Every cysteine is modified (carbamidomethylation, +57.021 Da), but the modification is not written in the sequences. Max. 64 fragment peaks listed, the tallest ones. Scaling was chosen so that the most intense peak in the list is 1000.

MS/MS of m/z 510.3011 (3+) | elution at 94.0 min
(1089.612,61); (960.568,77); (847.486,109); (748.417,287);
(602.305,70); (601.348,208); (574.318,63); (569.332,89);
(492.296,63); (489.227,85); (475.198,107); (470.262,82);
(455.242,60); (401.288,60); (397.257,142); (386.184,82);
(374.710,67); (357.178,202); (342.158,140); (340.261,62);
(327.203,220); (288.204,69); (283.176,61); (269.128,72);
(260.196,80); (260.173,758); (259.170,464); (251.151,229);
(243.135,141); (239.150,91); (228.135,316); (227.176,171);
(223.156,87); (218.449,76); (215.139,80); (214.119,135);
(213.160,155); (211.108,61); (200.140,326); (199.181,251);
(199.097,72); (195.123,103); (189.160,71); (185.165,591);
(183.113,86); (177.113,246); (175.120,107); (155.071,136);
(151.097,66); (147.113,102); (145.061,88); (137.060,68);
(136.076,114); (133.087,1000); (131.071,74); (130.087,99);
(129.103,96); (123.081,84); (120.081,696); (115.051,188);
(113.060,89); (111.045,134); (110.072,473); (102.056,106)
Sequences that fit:
1. IVNLELVFGFHLK: 99%
Modifications: none | Calculated mass: 1527.8813 Da | Mass error: +0.1 ppm | Bond coverage: 10 of 12 | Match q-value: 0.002 | Source protein: Mitogen-activated protein kinase kinase kinase 20 (MAP3K20, Q9NYL2) | Order not shown by the fragments: I1-V2, G9-F10
Identified fragments: 102.06 (E immonium), 110.07 (H immonium), 120.08 (F immonium), 129.10 (y_1-H2O), 130.09 (y_1-NH3), 147.11 (y_1), 185.17 (a_2), 213.16 (b_2), 260.20 (y_2), 327.20 (b_3), 342.16 (int. GFH), 357.18 (int. NLE), 374.71 (y_6^2), 397.26 (y_3), 455.24 (int. GFHL), 470.26 (int. NLEL), 489.23 (int. FGFH), 569.33 (b_5), 601.35 (y_5), 748.42 (y_6), 847.49 (y_7), 960.57 (y_8), 1089.61 (y_9)

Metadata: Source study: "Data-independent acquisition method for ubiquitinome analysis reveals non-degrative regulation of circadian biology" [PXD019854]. Sample source (organism): Homo sapiens. Conditions of this sample: strain: U2OS; material: cells; treatment: MG132 (proteasome inhibitor); dose: 10 µM; time: 4 h; medium: DMEM with 10% fetal bovine serum; extract: diGly (K-ε-GG) antibody enrichment; fraction: pool P1. The digest was prepared with trypsin. Precursors were fragmented using HCD; instrument: Q Exactive.